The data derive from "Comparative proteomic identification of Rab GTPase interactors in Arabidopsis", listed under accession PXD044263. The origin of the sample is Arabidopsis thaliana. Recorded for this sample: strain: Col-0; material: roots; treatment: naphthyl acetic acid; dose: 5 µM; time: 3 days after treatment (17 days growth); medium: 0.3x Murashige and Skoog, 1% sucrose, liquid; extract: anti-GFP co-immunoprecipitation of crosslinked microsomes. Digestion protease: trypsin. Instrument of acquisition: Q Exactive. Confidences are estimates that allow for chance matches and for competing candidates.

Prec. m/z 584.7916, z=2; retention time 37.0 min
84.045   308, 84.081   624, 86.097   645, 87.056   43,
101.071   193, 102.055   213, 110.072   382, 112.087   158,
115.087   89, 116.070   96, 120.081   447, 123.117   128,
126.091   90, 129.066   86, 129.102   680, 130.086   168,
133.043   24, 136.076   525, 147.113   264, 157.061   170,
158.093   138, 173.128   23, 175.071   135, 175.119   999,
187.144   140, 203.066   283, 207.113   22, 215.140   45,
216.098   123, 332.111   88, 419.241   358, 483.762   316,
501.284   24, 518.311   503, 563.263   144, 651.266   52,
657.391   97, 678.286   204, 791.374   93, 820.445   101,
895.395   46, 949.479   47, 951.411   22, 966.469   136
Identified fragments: 175.119 = y1 +R, 518.311 = y4 +PFV, 419.241 = y6++ +YR, 483.762 = y7++ +E, 203.066 = b2 +SD, 332.111 = b3 +E, 895.395 = b7, 158.093 = y1-NH3, 501.284 = y4-NH3, 820.445 = y6-NH3, 175.071 = a2, 84.045 = immonium E-H2O, 102.055 = immonium E, 112.087 = immonium R-NH3, 120.081 = immonium F, 136.076 = immonium Y
First choice: SDEYRPFVR [secure, 99%]
PTMs: none
Observed mass: 1167.569 Da